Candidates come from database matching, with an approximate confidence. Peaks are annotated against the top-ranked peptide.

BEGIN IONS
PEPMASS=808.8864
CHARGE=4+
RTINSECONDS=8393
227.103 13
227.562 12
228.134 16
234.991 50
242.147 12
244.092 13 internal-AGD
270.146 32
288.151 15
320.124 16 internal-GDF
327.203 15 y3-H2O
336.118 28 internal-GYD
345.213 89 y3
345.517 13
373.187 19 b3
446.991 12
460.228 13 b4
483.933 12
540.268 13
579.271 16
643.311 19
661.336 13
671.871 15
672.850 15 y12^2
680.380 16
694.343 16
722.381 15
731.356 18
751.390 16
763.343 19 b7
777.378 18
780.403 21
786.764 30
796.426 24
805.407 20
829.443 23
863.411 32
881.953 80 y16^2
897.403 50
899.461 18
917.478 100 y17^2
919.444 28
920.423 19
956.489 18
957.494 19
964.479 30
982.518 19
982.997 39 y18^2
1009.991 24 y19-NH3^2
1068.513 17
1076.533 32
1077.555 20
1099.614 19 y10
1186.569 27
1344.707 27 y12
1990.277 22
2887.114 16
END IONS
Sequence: IMQSSSEVGYDAMAGDFVNMVEKGIIDPTK
Conf.: 90%
Modified residues: none
Formula: C139H222N34O48S3
Monoisotopic mass: 3231.5138 Da
Share of listed intensity explained: 38%
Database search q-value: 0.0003
Protein match: 60 kDa heat shock protein, mitochondrial (HSPD1, P10809)
Position in protein: 494-523
Protein's organism: Homo sapiens
Residues the ladder does not order: I1-Q3, S5-E7, V8-A12, G15-V18, N19-M20, V21-D27, P28-K30

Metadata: Organisms in this study: Homo sapiens and Mus musculus. Digest: trypsin. The experiment used Q Exactive as its mass spectrometer.